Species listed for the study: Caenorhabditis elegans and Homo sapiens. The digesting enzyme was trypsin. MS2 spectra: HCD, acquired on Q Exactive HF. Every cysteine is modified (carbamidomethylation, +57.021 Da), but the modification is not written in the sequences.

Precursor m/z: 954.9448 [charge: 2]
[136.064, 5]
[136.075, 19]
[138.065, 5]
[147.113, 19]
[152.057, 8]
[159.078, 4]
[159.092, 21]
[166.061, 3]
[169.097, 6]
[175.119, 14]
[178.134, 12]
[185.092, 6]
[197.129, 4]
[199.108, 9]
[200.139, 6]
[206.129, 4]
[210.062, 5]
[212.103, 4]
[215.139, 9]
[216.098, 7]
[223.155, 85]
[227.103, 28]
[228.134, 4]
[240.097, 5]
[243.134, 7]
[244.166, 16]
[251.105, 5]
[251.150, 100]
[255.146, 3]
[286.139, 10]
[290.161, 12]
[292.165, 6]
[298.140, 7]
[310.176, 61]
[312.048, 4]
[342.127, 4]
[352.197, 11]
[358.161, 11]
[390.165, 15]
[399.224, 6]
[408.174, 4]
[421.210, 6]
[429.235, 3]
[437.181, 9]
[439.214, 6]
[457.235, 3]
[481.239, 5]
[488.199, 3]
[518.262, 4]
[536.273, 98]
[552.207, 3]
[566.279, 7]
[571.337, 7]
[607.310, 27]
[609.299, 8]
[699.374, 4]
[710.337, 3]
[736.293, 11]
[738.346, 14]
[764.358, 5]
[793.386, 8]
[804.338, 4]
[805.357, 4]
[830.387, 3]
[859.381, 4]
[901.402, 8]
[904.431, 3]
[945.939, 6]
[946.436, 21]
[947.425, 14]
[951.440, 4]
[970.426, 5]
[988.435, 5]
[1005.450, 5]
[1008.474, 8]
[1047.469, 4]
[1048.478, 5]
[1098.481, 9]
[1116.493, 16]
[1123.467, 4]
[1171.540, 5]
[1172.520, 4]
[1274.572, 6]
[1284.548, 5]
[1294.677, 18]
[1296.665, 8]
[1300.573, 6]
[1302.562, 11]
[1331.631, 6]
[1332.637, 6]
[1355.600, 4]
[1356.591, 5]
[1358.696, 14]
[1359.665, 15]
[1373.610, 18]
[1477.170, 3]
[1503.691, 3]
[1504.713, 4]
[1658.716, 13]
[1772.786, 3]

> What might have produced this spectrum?
HLTEQEYSQWAPEYK
ID confidence: firm, 99%
Other candidates: -

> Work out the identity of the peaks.
136.075 (imm(Y)) | 147.113 (y1) | 159.092 (imm(W)) | 169.097 (int AP) | 197.129 (int LT-H2O) | 199.108 (int PE-CO) | 215.139 (int LT) | 216.098 (int SQ) | 223.155 (a2) | 227.103 (int PE) | 251.105 (int YS) | 251.150 (b2) | 292.165 (y2-H2O) | 298.140 (int APE) | 310.176 (y2) | 352.197 (b3) | 390.165 (int PEY) | 421.210 (y3-H2O) | 439.214 (y3) | 481.239 (b4) | 488.199 (int TEQE) | 518.262 (y4-H2O) | 536.273 (y4) | 607.310 (y5) | 609.299 (b5) | 738.346 (b6) | 793.386 (y6) | 901.402 (b7) | 904.431 (y7-NH3) | 945.939 (precursor-H2O++) | 946.436 (precursor-NH3++) | 970.426 (b8-H2O) | 988.435 (b8) | 1008.474 (y8) | 1098.481 (b9-H2O) | 1116.493 (b9) | 1171.540 (y9) | 1274.572 (a10) | 1284.548 (b10-H2O) | 1300.573 (y10) | 1302.562 (b10) | 1355.600 (b11-H2O) | 1356.591 (b11-NH3) | 1373.610 (b11) | 1658.716 (y13)

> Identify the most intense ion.
What appears at m/z 251.150 is b2, namely the first 2 residues (HL), charge 1+.

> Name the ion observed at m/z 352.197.
What appears at m/z 352.197 is b3, namely the first 3 residues (HLT), charge 1+.